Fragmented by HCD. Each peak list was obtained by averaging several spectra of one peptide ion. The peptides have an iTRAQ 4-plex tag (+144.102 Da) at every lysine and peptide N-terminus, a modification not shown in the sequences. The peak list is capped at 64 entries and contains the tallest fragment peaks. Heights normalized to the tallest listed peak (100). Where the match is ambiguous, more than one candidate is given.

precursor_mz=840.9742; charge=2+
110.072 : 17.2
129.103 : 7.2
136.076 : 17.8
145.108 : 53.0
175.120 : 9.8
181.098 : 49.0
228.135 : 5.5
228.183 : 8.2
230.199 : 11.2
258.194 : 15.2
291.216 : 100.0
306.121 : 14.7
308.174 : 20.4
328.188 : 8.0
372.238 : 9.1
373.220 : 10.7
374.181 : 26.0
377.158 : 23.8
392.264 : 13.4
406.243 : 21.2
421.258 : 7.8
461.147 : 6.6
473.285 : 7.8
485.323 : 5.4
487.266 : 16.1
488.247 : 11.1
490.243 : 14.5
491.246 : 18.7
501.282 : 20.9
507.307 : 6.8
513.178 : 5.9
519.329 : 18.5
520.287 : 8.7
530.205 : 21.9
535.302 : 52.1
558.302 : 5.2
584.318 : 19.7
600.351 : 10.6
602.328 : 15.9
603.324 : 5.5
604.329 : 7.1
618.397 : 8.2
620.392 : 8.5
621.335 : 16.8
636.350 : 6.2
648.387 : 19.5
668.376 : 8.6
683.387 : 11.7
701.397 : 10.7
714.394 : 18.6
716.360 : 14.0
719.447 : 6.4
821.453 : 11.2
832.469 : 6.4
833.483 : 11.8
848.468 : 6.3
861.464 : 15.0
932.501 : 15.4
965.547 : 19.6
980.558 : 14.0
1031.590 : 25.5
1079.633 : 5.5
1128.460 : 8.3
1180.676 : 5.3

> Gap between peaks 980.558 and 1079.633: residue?
Peak-to-peak difference 99.075; matches valine (V), residue mass 99.068.

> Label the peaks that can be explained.
145.108 is tag ion, 230.199 is a1+, 258.194 is b1+, 291.216 is y1+, 328.188 is internal VLD, 372.238 is b2+, 406.243 is y2+, 473.285 is a3+, 501.282 is b3+, 519.329 is y3+, 584.318 is b4-H2O+, 602.328 is b4+, 603.324 is b4+ M+1, 618.397 is y4+, 683.387 is b5-H2O+, 701.397 is b5+, 719.447 is y5+, 832.469 is p-NH3++, 833.483 is y6+, 848.468 is b6+, 980.558 is y7+, 1079.633 is y8+, 1180.676 is y9+

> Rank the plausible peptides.
1. LNETVFNTVLDK	0.99

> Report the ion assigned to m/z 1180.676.
Assignment for m/z 1180.676: y9+, i.e. the last 9 residues (TVFNTVLDK), charge 1+.

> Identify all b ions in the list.
b1, b2, b3, b4, b5 and b6.

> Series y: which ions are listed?
y1, y2, y3, y4, y5, y6, y7, y8 and y9.